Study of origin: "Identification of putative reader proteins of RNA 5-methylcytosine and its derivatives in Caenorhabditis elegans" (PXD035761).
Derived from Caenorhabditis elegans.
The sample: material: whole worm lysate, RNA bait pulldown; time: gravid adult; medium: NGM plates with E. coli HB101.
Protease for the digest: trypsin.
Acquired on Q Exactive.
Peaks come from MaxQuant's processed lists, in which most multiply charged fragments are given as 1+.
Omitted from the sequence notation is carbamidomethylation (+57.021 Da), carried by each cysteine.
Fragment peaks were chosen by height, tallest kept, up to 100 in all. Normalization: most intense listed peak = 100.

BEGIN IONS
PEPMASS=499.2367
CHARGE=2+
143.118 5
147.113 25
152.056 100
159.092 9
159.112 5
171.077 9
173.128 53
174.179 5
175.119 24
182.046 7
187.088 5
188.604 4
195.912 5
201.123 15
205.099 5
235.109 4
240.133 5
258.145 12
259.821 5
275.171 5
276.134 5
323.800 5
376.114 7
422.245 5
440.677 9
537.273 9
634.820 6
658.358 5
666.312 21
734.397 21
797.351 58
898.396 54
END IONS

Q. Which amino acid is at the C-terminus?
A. It is lysine (K).

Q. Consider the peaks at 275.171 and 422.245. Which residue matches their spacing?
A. gap=147.074; residue=phenylalanine (F); residue mass=147.068

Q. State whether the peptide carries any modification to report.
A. No reportable modification.

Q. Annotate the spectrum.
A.
147.113 y(1)
275.171 y(2)
422.245 y(3)
537.273 y(4)
666.312 y(5)
797.351 y(6)
898.396 y(7)
201.123 b(2)
258.145 y(2)-NH3
173.128 a(2)
276.134 int FQ

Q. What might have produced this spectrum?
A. VTMEDFQK, very high, 99%

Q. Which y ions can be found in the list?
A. y1, y2, y3, y4, y5, y6 and y7.

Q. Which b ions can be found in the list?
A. b2.

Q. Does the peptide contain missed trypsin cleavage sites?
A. None present.

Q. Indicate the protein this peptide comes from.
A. Probable 26S proteasome regulatory subunit 4 (rpt-2, O16368), residues 417 to 424.